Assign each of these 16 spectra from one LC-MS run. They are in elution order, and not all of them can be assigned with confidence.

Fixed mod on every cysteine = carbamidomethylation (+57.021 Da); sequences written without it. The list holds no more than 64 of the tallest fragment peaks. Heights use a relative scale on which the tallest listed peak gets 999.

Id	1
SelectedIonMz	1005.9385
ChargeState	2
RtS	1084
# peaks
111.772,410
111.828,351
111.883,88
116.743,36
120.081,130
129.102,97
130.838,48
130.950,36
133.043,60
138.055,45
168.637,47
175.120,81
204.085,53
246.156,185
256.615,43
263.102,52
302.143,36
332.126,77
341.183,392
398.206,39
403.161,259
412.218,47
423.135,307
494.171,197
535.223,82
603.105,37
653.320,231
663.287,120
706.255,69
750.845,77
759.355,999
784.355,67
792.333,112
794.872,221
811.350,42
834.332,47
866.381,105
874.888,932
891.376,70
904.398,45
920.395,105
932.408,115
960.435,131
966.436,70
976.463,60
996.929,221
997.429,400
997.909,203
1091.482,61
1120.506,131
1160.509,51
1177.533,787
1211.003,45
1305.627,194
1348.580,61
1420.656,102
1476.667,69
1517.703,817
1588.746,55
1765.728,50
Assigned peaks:
175.120	y1
246.156	y2
535.223	y4
663.287	y5
792.333	y6
920.395	y7
1120.506	y9
1177.533	y10
1305.627	y11
653.320	y11^2
1420.656	y12
1517.703	y13
759.355	y13^2
1588.746	y14
794.872	y14^2
874.888	y15^2
932.408	y16^2
263.102	b2
423.135	b3
494.171	b4
706.255	b6
834.332	b7
891.376	b8
1091.482	b10
1348.580	b12
1476.667	b13
1765.728	b15
1160.509	y10-NH3
750.845	y13-NH3^2
866.381	y15-NH3^2
996.929	p-H2O^2
997.429	p-NH3^2
341.183	int. PDK
398.206	int. PDKG
412.218	int. APDK
120.081	imm F
133.043	imm C(cam)
Top candidate: FDCAPDKGISQEQCEAR
Reliability: secure
Elemental formula: C81H127N25O31S2
Theoretical neutral mass: 2009.8571 Da
Order taken from the database: I9-S10, C14-E15

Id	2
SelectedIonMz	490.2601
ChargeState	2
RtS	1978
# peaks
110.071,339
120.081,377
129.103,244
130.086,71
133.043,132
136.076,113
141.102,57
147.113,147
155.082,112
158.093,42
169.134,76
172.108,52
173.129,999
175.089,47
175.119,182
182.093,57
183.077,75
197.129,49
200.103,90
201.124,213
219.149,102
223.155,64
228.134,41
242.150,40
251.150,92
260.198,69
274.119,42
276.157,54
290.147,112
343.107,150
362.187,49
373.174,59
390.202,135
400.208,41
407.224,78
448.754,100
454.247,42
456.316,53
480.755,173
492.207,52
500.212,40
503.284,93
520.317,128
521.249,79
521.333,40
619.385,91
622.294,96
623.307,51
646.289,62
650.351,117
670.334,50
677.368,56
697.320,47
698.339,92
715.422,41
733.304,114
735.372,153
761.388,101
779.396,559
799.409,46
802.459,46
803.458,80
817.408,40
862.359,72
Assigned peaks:
147.113	y1
276.157	y2
390.202	y3
503.284	y4
650.351	y5
779.396	y6
201.124	b2
129.103	y1-H2O
130.086	y1-NH3
373.174	y3-NH3
761.388	y6-H2O
173.129	a2
120.081	imm F
Top candidate: TVEFLNEK
Reliability: secure
Elemental formula: C44H70N10O15
Theoretical neutral mass: 978.5022 Da
Order taken from the database: T1-V2

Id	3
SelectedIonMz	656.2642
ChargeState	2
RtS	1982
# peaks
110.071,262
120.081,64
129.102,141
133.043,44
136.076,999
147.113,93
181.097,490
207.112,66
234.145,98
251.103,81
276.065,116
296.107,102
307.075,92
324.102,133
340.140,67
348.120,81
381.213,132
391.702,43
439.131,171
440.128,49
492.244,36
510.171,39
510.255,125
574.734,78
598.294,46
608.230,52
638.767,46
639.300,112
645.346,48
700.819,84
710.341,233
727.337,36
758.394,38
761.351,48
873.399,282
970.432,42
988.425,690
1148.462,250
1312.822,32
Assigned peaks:
147.113	y1
234.145	y2
381.213	y3
510.255	y4
639.300	y5
710.341	y6
873.399	y7
988.425	y8
1148.462	y9
574.734	y9^2
324.102	b2
439.131	b3
129.102	y1-H2O
492.244	y4-H2O
970.432	y8-H2O
296.107	a2
276.065	int. CD
120.081	imm F
133.043	imm C(cam)
136.076	imm Y
Top candidate: YCDYAEEFSK
Reliability: secure
Elemental formula: C58H78N12O21S
Theoretical neutral mass: 1310.5125 Da
Order taken from the database: none

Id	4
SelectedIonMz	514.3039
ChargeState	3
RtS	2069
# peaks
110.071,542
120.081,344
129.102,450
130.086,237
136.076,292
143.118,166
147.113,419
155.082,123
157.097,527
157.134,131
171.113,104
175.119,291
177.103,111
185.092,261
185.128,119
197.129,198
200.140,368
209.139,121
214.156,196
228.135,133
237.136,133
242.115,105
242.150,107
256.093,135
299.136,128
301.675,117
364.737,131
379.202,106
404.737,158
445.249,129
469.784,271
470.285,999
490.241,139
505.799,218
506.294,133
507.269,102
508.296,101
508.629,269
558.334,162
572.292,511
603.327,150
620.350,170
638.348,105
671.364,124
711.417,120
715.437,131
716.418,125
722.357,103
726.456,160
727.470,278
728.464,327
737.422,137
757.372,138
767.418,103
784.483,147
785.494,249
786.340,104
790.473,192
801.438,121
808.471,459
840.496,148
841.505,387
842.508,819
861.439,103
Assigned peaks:
147.113	y1
711.417	y6
808.471	y7
404.737	y7^2
242.150	b2
379.202	b3
507.269	b4
620.350	b5
129.102	y1-H2O
130.086	y1-NH3
490.241	b4-NH3
603.327	b5-NH3
301.675	b5-H2O^2
716.418	b6-NH3
214.156	a2
508.296	p-H2O^3
508.629	p-NH3^3
110.071	imm H
Top candidate: QLHQLLPSHVLQK
Reliability: secure
Elemental formula: C70H117N21O18
Theoretical neutral mass: 1539.8885 Da
Order taken from the database: Q1-L2, S8-Q12

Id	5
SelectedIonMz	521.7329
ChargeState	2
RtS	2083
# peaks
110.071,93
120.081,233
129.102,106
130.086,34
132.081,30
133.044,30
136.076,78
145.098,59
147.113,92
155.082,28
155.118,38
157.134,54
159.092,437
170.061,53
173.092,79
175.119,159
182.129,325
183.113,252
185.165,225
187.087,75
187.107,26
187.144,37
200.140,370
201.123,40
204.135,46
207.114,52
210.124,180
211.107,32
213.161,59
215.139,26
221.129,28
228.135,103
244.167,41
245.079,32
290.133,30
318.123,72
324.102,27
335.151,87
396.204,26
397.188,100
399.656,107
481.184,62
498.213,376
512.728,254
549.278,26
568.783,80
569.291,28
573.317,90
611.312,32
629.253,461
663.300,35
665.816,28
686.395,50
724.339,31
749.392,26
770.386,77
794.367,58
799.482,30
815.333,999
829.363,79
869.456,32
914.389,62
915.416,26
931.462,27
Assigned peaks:
175.119	y1
335.151	y2
498.213	y3
629.253	y4
815.333	y5
228.135	b2
318.123	y2-NH3
481.184	y3-NH3
399.656	y5-NH3^2
210.124	b2-H2O
211.107	b2-NH3
396.204	b3-H2O
397.188	b3-NH3
200.140	a2
512.728	p-H2O^2
324.102	int. YC
133.044	imm C(cam)
136.076	imm Y
159.092	imm W
Top candidate: QVWMYCR
Reliability: secure
Elemental formula: C46H67N13O11S2
Theoretical neutral mass: 1041.4524 Da
Order taken from the database: Q1-V2

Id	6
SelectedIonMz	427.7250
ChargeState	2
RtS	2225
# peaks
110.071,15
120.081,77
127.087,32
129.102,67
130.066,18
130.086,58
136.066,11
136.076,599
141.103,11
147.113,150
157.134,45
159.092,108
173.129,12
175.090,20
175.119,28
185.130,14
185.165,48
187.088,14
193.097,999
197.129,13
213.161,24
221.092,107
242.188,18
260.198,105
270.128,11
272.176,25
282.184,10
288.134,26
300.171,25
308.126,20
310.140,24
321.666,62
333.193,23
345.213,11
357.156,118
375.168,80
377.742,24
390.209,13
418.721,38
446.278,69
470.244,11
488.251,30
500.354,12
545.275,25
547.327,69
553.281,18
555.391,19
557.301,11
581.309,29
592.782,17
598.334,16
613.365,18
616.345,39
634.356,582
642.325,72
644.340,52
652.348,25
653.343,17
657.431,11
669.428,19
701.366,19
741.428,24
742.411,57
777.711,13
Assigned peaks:
147.113	y1
260.198	y2
446.278	y3
547.327	y4
634.356	y5
221.092	b2
308.126	b3
129.102	y1-H2O
130.086	y1-NH3
242.188	y2-H2O
616.345	y5-H2O
390.209	y6-H2O^2
193.097	a2
418.721	p-H2O^2
272.176	int. WL-CO
288.134	int. TW
300.171	int. WL
357.156	int. STW-H2O
375.168	int. STW
488.251	int. STWL
136.076	imm Y
159.092	imm W
Top candidate: GYSTWLK
Reliability: secure
Elemental formula: C41H59N9O11
Theoretical neutral mass: 853.4334 Da
Order taken from the database: G1-Y2

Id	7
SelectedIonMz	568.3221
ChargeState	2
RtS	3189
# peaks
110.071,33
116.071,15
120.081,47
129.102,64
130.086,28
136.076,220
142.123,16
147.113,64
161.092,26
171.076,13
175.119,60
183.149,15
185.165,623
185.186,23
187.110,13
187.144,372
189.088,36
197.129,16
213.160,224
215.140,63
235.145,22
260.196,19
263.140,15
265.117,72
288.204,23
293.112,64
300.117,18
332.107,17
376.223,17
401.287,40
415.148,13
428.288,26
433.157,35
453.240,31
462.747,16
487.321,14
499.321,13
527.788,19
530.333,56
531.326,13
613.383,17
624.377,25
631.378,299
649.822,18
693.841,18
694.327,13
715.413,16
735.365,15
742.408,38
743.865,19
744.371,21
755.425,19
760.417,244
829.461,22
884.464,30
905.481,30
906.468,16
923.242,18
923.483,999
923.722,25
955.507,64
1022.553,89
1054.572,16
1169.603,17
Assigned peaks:
175.119	y1
288.204	y2
401.287	y3
530.333	y4
631.378	y5
760.417	y6
923.483	y7
1022.553	y8
213.160	b2
376.223	b3
742.408	y6-H2O
905.481	y7-H2O
453.240	y7-H2O^2
185.165	a2
235.145	int. VY-CO
263.140	int. VY
265.117	int. YE-CO
293.112	int. YE
136.076	imm Y
Top candidate: LVYETELLR
Reliability: secure
Elemental formula: C52H86N12O16
Theoretical neutral mass: 1134.6285 Da
Order taken from the database: none
Likely also present: TITSEDVAEMHNILK, charge 3, m/z 567.62; its peaks: y1 147.113, b2 215.140, y2 260.196, y4 487.321, y6 755.425, y7 884.464, y8 955.507, y9 1054.572, y10 1169.603

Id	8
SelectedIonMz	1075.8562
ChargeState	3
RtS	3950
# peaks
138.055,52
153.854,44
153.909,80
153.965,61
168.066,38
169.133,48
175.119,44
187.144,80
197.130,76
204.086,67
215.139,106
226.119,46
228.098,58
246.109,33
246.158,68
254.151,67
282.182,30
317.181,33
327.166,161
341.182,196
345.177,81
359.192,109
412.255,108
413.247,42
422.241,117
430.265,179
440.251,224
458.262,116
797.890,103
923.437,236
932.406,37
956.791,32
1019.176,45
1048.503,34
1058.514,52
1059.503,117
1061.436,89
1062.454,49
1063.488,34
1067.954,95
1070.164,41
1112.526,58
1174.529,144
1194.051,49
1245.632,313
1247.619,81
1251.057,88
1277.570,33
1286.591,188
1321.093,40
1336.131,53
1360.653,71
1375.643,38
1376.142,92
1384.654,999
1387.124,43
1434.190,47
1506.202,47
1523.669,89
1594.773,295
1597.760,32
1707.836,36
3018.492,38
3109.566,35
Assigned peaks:
175.119	y1
246.158	y2
1245.632	y11
1360.653	y12
1594.773	y14
797.890	y14^2
1707.836	y15
1112.526	y19^2
1194.051	y20^2
1251.057	y21^2
1286.591	y22^2
1336.131	y23^2
1384.654	y24^2
1434.190	y25^2
1506.202	y27^2
215.139	b2
359.192	b4
458.262	b5
1277.570	y22-H2O^2
1375.643	y24-H2O^2
1376.142	y24-NH3^2
197.130	b2-H2O
254.151	b3-H2O
341.182	b4-H2O
440.251	b5-H2O
187.144	a2
430.265	a5
1070.164	p-NH3^3
228.098	int. TGS-H2O
246.109	int. TGS
345.177	int. TGSV
Top candidate: LTGSVPVANYEEEELPHDPSEETLTIEAR
Reliability: secure
Elemental formula: C139H217N35O53
Theoretical neutral mass: 3224.5361 Da
Order taken from the database: L1-T2, G3-S4, P16-H17, P19-E27

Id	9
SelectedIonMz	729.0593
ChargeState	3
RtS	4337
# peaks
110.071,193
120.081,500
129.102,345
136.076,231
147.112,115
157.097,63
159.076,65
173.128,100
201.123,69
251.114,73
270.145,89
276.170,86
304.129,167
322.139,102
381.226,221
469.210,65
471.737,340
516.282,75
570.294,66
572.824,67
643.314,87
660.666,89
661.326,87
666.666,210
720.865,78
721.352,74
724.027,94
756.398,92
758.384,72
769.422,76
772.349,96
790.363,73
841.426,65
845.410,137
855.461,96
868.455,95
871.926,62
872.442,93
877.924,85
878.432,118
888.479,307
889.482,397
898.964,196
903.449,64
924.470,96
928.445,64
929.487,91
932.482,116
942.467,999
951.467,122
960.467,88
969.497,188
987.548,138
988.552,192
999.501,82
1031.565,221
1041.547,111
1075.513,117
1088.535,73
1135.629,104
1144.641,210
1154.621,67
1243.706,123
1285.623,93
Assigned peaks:
147.112	y1
381.226	y3
758.384	y6
845.410	y7
942.467	y8
471.737	y8^2
1041.547	y9
1154.621	y10
898.964	y16^2
276.170	b2
769.422	b7
932.482	b8
1031.565	b9
516.282	b9^2
1144.641	b10
572.824	b10^2
1243.706	b11
129.102	y1-H2O
841.426	y15-H2O^2
110.071	imm H
120.081	imm F
136.076	imm Y
Top candidate: FKLPPGEYVLVPSTFEPHK
Reliability: secure
Elemental formula: C106H157N23O27
Theoretical neutral mass: 2184.1619 Da
Order taken from the database: F1-K2, P4-E7, T14-E16, P17-H18

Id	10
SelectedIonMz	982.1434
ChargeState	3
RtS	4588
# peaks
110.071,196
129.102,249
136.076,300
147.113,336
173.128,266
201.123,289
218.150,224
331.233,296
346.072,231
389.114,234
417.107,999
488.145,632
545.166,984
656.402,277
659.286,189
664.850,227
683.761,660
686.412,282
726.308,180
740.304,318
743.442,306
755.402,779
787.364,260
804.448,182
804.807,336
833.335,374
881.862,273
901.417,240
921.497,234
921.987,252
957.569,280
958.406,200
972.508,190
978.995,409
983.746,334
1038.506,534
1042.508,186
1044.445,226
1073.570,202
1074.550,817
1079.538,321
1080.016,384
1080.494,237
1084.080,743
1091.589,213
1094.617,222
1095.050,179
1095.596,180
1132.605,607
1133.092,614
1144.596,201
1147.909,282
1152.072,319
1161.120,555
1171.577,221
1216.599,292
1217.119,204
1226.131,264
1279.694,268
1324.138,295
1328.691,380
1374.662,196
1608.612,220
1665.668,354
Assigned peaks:
147.113	y1
686.412	y6
1073.570	y9
1144.596	y10
1328.691	y12
664.850	y12^2
1079.538	y21^2
787.364	b6
129.102	y1-H2O
136.076	imm Y
Top candidate: YFEAYLPQGTASSSNPSACLNPTVLEK
Reliability: uncertain

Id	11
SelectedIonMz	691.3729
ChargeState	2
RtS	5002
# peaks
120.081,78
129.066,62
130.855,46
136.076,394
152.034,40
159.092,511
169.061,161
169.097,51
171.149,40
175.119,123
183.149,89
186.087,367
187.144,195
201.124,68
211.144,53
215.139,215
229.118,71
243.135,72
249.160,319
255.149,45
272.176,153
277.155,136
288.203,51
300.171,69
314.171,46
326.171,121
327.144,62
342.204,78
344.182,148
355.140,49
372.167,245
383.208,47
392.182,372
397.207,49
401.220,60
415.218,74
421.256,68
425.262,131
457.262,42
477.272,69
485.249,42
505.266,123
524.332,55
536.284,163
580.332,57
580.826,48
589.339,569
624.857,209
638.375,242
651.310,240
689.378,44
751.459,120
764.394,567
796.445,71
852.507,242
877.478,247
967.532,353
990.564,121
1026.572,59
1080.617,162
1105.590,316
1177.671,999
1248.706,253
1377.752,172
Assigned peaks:
175.119	y1
288.203	y2
425.262	y3
524.332	y4
300.171	b2
272.176	a2
159.092	imm W
Top candidate: WIADRTDVHIR
Reliability: favoured

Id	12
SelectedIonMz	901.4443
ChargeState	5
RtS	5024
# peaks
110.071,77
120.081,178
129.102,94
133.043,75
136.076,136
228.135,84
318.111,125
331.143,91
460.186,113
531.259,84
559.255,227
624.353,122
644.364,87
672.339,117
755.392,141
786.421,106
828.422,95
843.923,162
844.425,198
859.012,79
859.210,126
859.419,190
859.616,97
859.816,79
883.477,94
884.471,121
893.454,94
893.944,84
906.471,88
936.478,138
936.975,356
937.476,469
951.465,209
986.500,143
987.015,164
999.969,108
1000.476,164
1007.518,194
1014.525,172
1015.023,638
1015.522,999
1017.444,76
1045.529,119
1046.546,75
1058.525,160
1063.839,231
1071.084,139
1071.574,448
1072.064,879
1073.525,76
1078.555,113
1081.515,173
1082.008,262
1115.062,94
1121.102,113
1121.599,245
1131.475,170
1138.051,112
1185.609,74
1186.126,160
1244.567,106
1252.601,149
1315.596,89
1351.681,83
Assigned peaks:
843.923	y14^2
951.465	y16^2
1058.525	y18^2
1115.062	y19^2
859.012	y37^5
999.969	b18^2
1081.515	b19^2
1138.051	b20^2
1252.601	b33^3
1351.681	y23-NH3^2
110.071	imm H
120.081	imm F
136.076	imm Y
844.425	y14^2 13C
859.210	y37^5 13C
1000.476	b18^2 13C
1082.008	b19^2 13C
Top candidate: LVHADLSEFNMLYHGGDVYIIDVSQSVEHDHPHALEFLR
Reliability: uncertain
Likely also present: LGCEVLGVSVDSQFTHLAWINTPR, charge 3, m/z 900.46; its peaks: b3 331.143, b4 460.186, b5 559.255, b6 672.339

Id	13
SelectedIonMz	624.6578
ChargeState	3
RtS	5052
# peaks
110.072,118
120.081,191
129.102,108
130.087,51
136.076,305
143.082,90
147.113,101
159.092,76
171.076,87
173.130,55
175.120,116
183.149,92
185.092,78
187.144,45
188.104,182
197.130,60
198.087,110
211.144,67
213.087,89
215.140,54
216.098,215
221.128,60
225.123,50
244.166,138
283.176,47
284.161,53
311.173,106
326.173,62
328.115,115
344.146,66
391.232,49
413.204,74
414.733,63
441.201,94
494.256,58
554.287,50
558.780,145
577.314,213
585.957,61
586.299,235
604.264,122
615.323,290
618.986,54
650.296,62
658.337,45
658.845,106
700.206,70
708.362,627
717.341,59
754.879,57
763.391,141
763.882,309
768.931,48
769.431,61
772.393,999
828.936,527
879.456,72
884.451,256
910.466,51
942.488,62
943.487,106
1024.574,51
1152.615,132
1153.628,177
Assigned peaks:
175.120	y1
494.256	y7^2
558.780	y8^2
615.323	y9^2
708.362	y10^2
772.393	y11^2
828.936	y12^2
879.456	y13^2
216.098	b2
763.391	y11-H2O^2
763.882	y11-NH3^2
198.087	b2-H2O
311.173	b3-H2O
188.104	a2
618.986	p-NH3^3
187.144	int. TI-CO
197.130	int. TI-H2O
215.140	int. TI
159.092	imm W
Top candidate: NTIQWLENELNRWR
Reliability: secure
Elemental formula: C83H126N26O24
Theoretical neutral mass: 1870.9438 Da
Order taken from the database: N8-W13

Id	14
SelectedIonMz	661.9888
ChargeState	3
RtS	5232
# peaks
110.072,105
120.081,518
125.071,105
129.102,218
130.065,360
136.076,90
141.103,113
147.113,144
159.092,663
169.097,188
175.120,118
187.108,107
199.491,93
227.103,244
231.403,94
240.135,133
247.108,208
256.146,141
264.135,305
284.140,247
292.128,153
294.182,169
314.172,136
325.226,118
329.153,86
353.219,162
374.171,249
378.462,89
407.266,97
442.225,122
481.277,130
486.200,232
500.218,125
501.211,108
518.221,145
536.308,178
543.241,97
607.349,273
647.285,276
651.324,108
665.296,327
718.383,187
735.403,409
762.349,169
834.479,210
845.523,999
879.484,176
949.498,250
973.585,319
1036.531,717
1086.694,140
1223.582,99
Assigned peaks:
147.113	y1
294.182	y2
407.266	y3
536.308	y4
607.349	y5
735.403	y6
834.479	y7
949.498	y8
1036.531	y9
292.128	b2
518.221	b4
665.296	b5
762.349	b6
129.102	y1-H2O
718.383	y6-NH3
651.324	y11-H2O^2
500.218	b4-H2O
647.285	b5-H2O
264.135	a2
227.103	int. PE
256.146	int. PW-CO
284.140	int. PW
314.172	int. AEI
374.171	int. PEF
486.200	int. PWSD
120.081	imm F
136.076	imm Y
159.092	imm W
Top candidate: QYPEFPWSDVQAEIFK
Reliability: secure
Elemental formula: C95H130N20O27
Theoretical neutral mass: 1982.9414 Da
Order taken from the database: Q1-Y2, P3-E4

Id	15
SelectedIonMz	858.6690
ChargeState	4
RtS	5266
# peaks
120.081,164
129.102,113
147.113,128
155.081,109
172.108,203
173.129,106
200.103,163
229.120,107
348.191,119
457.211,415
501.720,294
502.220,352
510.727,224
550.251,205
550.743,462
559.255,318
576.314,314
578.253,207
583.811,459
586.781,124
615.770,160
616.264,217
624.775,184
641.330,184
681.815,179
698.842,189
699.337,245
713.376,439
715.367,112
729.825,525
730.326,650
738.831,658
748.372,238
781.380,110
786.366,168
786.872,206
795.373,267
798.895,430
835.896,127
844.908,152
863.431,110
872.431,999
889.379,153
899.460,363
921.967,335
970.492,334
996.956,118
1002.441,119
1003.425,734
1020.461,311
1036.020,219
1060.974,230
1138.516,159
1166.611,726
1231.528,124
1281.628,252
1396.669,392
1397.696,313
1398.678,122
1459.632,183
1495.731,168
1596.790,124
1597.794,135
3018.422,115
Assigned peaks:
147.113	y1
576.314	y5
713.376	y6
899.460	y7
970.492	y8
1166.611	y10
583.811	y10^2
641.330	y11^2
1396.669	y12
698.842	y12^2
1495.731	y13
748.372	y13^2
1596.790	y14
798.895	y14^2
872.431	y15^2
921.967	y16^2
1036.020	y18^2
200.103	b2
510.727	b10^2
559.255	b11^2
624.775	b12^2
738.831	b14^2
795.373	b15^2
844.908	b16^2
129.102	y1-H2O
863.431	y15-H2O^2
889.379	b9-NH3
1002.441	b10-H2O
1003.425	b10-NH3
501.720	b10-H2O^2
502.220	b10-NH3^2
550.251	b11-H2O^2
550.743	b11-NH3^2
1231.528	b12-NH3
615.770	b12-H2O^2
616.264	b12-NH3^2
1459.632	b14-NH3
729.825	b14-H2O^2
786.366	b15-H2O^2
835.896	b16-H2O^2
172.108	a2
155.081	int. GP
229.120	int. LD
348.191	int. VFT
457.211	int. PMLD
120.081	imm F
730.326	b14-H2O^2 13C
786.872	b15-H2O^2 13C
1597.794	y14 13C
Top candidate: QAGPSAHQENPMLDLVFTVDDPVAWHAMNLK
Reliability: secure
Elemental formula: C152H231N41O46S2
Theoretical neutral mass: 3430.6438 Da
Order taken from the database: Q1-A2, G3-N10, P22-V23, A27-L30

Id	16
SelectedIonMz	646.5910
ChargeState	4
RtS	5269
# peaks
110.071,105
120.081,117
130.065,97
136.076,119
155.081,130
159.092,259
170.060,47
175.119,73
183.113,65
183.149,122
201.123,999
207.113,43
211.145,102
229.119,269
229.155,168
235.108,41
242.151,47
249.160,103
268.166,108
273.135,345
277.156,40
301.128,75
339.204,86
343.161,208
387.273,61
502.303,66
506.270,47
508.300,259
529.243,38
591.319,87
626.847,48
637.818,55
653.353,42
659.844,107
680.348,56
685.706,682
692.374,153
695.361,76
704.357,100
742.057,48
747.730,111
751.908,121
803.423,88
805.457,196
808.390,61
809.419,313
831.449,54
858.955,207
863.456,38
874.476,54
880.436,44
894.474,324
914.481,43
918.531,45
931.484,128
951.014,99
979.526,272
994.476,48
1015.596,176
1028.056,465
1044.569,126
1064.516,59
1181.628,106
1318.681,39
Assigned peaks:
175.119	y1
387.273	y3
502.303	y4
704.357	y6
803.423	y7
931.484	y8
1044.569	y9
1181.628	y10
591.319	y10^2
1318.681	y11
659.844	y11^2
695.361	y12^2
751.908	y13^2
809.419	y14^2
858.955	y15^2
894.474	y16^2
951.014	y17^2
979.526	y18^2
653.353	y18^3
1028.056	y19^2
685.706	y19^3
747.730	y20^3
229.119	b2
343.161	b3
529.243	b4
201.123	a2
155.081	int. PG
242.151	int. LQ
268.166	int. PGL
273.135	int. NW-CO
301.128	int. NW
339.204	int. PGLA
110.071	imm H
159.092	imm W
Top candidate: DLNWPGLAVDLAHHLQVSDDVIR
Reliability: secure
Elemental formula: C115H179N33O35
Theoretical neutral mass: 2582.3241 Da
Order taken from the database: D1-L2, S18-D19, V21-I22

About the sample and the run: The origin of the sample is Mus musculus. Digestion protease: trypsin. Instrument: Orbitrap Exploris 480, HCD.